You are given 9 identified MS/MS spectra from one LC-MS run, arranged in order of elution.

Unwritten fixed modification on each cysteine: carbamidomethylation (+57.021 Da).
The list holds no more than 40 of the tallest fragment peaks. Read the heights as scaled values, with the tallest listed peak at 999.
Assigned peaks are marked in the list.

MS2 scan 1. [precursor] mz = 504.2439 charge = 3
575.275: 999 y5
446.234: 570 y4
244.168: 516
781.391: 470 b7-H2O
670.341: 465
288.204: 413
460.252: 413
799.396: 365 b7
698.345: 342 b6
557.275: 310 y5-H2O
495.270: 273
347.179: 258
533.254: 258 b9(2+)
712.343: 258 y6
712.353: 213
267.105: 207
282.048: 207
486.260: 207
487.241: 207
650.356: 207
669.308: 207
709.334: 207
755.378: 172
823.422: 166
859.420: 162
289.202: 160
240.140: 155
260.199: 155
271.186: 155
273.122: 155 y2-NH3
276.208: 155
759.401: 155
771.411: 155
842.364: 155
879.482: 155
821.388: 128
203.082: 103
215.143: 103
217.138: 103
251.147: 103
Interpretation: IDRPSETHEVGRD - 0.90
PTMs: none
Share of listed intensity explained: 37%
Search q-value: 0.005
Organism: Oncorhynchus mykiss
Order not fixed by the main ion series: I1-E6, V10-D13

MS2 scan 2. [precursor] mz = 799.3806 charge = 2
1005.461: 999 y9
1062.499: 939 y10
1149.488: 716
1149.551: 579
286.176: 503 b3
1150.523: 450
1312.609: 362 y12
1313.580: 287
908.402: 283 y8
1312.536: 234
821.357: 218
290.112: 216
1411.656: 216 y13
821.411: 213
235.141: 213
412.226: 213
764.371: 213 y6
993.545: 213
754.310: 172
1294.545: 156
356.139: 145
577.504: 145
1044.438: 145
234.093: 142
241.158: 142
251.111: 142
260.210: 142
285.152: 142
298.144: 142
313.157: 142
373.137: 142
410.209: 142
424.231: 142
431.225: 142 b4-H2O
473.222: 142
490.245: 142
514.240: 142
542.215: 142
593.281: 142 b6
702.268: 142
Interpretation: SVVYSGPSGNCTEIK - 0.90
PTMs: only the fixed ones
Share of listed intensity explained: 37%
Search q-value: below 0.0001
Order not fixed by the main ion series: S1-V2, Y4-S5, S8-G9, N10-K15

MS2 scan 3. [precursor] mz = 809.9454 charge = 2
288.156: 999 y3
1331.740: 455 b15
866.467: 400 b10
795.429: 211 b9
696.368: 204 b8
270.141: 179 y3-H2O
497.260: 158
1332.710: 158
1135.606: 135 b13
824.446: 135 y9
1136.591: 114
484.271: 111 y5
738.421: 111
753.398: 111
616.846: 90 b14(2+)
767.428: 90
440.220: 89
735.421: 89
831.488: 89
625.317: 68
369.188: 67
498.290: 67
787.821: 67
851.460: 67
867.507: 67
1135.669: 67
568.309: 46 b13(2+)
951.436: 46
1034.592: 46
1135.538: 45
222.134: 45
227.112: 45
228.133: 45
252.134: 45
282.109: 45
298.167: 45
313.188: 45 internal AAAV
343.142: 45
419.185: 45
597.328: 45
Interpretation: GAKPEAAAVAPATPVPTA - 0.90
PTMs: none
Share of listed intensity explained: 60%
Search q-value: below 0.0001
Order not fixed by the main ion series: G1-A8, P11-T13, P16-A18

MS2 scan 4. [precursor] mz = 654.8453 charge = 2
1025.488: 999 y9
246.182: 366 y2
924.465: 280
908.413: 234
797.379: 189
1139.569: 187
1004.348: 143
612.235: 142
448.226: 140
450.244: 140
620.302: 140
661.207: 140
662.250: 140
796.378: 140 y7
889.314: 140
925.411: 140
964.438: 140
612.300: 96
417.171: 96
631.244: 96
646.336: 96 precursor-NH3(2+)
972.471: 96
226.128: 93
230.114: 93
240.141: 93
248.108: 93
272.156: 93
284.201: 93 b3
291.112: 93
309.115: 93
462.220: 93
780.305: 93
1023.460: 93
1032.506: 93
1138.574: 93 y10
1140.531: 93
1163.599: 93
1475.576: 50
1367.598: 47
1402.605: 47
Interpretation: GIITQNAYSDVK - 0.90
PTMs: none
Share of listed intensity explained: 31%
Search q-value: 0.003
Organism: Oncorhynchus mykiss
Order not fixed by the main ion series: G1-I2, T4-Q5, N6-D10, V11-K12

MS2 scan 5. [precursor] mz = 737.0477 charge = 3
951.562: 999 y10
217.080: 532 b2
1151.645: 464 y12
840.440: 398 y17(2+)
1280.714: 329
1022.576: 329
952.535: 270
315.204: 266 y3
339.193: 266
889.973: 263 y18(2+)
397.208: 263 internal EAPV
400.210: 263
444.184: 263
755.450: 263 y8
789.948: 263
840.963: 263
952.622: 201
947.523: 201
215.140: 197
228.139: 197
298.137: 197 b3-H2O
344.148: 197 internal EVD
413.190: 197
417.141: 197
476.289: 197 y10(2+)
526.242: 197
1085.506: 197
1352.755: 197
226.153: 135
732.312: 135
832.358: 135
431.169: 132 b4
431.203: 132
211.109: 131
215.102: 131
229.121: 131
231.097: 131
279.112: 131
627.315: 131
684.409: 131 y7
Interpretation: SEVDVTINAEEAPVASGPKPAK - 0.90
PTMs: none
Share of listed intensity explained: 45%
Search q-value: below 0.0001
Order not fixed by the main ion series: S1-E2, V3-D4, T6-E10, E11-A12, P13-V14, S16-K19, P20-K22

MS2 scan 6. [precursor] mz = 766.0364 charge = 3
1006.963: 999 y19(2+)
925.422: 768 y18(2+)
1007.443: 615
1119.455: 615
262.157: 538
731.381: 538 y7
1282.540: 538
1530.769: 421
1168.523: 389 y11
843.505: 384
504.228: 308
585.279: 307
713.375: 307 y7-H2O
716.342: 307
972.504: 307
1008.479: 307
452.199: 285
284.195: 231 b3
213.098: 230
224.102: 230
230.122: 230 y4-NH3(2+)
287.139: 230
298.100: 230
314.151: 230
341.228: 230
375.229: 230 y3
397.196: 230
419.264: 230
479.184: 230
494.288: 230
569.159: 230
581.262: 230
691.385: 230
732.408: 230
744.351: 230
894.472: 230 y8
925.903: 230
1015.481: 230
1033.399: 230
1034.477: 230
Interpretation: LGIYGDLGTHTCGGYPGTTLDK - 0.90
PTMs: only the fixed ones
Share of listed intensity explained: 30%
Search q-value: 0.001
Organism: Oncorhynchus mykiss
Order not fixed by the main ion series: L1-I3, G5-T11, C12-G14, P16-T19, L20-K22

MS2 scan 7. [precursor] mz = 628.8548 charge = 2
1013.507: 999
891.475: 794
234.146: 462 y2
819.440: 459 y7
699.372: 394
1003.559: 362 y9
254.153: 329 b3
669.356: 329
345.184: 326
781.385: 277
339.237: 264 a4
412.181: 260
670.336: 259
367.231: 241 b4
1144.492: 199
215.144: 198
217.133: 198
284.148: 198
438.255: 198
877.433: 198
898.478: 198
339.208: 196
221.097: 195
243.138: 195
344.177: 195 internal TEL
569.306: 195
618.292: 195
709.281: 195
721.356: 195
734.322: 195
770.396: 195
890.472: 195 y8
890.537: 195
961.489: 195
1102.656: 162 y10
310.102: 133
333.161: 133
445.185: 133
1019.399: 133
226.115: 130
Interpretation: GPVLATELLESK - 0.90
PTMs: none
Share of listed intensity explained: 25%
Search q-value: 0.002
Order not fixed by the main ion series: G1-P2, T6-E10, S11-K12

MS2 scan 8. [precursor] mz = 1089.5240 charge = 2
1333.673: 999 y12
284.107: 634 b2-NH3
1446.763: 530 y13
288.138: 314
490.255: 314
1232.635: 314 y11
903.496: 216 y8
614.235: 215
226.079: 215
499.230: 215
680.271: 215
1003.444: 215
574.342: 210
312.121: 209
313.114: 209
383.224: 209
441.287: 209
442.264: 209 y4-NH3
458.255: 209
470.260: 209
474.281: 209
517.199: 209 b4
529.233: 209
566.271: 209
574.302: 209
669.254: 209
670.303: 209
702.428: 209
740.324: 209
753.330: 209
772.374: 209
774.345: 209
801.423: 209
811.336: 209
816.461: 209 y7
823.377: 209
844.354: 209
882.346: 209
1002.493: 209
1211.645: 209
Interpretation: WNTDNTLTTEVSIEDQLAK - 0.90
PTMs: none
Share of listed intensity explained: 32%
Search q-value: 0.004
Order not fixed by the main ion series: W1-D4, N5-T6, T9-V11, I13-K19

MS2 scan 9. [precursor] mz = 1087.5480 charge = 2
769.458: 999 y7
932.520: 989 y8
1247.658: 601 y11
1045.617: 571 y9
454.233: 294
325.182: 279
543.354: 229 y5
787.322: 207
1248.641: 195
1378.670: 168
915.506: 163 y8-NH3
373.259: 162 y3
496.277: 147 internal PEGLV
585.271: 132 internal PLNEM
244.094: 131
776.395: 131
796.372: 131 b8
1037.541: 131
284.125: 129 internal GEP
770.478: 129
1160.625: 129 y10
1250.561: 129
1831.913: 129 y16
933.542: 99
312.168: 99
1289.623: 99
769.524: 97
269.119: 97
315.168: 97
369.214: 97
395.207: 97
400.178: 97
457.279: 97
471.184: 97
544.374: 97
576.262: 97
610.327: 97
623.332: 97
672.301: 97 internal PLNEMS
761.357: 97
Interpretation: GVGEPLNEMSDIYPEGLVVR - 0.90
PTMs: none
Share of listed intensity explained: 58%
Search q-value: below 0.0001
Order not fixed by the main ion series: G1-E4, P5-E8, P14-E15, G16-L17, V18-R20

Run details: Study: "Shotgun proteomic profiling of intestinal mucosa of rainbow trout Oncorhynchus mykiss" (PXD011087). The sample was prepared from Oncorhynchus mykiss. Posterior intestinal mucosa scraped, pooled from 3 fish, lysed in urea/thiourea/CHAPS buffer, FASP digestion with trypsin/Lys-C, iRT peptides spiked; microflow C18 LC on TripleTOF 5600+, information-dependent acquisition (Top-40) for library, SWATH for quantification. Recorded for this sample: material: posterior intestinal mucosa; treatment: Yersinia ruckeri biotype 1 (CSF007-82) bath exposure; time: 3 days post exposure; extract: FASP tryptic digest. Peptides were produced with trypsin as the protease. Instrument: TripleTOF 5600.